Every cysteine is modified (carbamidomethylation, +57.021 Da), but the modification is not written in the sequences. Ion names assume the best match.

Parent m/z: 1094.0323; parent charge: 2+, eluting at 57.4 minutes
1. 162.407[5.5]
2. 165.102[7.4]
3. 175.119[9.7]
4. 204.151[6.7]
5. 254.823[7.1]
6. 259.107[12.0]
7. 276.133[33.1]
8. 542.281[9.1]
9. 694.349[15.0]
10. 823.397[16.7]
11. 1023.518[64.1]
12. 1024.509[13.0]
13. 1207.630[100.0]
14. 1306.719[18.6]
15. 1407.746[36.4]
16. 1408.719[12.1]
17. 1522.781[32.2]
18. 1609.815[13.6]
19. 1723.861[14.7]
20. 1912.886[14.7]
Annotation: y1+ (175.119); y5+ (694.349); y6+ (823.397); y8+ (1023.518); y10+ (1207.630); y11+ (1306.719); y12+ (1407.746); y13+ (1522.781); y14+ (1609.815); y15+ (1723.861); b2+ (276.133); b2-NH3+ (259.107)
Call: FQTSNSDTVLASLEQYVER
Est. probability: 99%
Could also be: none in contention
Error: +0.4 ppm | Intensity explained: 83% | Cleavages seen: 11 of 18 | Neutral mass: 2186.050 Da | Stretches of unproven order: F1-Q2, T3-S4, L10-A11, S12-L13, Q15-E18

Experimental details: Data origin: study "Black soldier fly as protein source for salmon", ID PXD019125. The material is from Salmo salar. Recorded for this sample: material: skin mucus; time: 7 weeks of feeding. Protein digestion was performed with trypsin. Instrument: Q Exactive, HCD.